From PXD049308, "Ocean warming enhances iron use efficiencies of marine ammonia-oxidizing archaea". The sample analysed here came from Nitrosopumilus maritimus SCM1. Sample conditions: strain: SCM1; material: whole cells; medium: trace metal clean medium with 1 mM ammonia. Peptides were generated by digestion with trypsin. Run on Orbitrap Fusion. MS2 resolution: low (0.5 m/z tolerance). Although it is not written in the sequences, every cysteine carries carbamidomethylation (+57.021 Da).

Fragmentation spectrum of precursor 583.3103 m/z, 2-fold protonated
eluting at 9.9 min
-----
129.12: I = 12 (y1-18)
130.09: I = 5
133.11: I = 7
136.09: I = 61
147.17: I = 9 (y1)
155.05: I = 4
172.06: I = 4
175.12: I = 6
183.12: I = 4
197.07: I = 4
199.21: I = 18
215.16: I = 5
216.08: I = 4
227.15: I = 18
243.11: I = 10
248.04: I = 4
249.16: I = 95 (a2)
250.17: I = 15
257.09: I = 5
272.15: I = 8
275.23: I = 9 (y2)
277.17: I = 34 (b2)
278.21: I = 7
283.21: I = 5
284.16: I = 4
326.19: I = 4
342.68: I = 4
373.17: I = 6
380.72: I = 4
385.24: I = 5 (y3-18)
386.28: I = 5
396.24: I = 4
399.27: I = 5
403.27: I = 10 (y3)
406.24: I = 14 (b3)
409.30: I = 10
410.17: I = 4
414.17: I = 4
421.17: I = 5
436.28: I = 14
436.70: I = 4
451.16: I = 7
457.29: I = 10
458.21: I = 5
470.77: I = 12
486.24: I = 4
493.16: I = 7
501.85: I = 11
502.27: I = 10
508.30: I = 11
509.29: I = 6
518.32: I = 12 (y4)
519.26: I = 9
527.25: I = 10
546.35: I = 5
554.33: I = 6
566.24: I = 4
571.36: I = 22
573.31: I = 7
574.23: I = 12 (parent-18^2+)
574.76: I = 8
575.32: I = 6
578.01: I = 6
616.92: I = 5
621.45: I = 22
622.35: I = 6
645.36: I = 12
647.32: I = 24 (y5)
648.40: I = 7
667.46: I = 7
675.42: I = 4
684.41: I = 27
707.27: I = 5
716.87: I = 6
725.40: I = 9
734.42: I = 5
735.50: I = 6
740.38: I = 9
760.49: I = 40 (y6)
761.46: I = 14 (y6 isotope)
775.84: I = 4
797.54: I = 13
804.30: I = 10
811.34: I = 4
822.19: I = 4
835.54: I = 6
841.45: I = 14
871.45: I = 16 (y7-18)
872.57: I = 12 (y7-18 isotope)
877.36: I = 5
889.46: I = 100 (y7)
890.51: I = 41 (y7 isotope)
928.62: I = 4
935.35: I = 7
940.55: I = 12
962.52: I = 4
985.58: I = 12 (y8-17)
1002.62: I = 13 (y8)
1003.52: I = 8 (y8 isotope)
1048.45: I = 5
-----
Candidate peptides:
1) YLELEDQKK (very strong, 99%)
PTMs: none
Formula: C52H84N12O18
Error: +2.9 ppm
Matched intensity: 43%
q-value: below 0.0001
Protein: Phosphonate ABC transporter, periplasmic phosphonate-binding protein (Nmar_0875, A9A1D6)
Observed mass: 1164.606 Da
Stretches of unproven order: none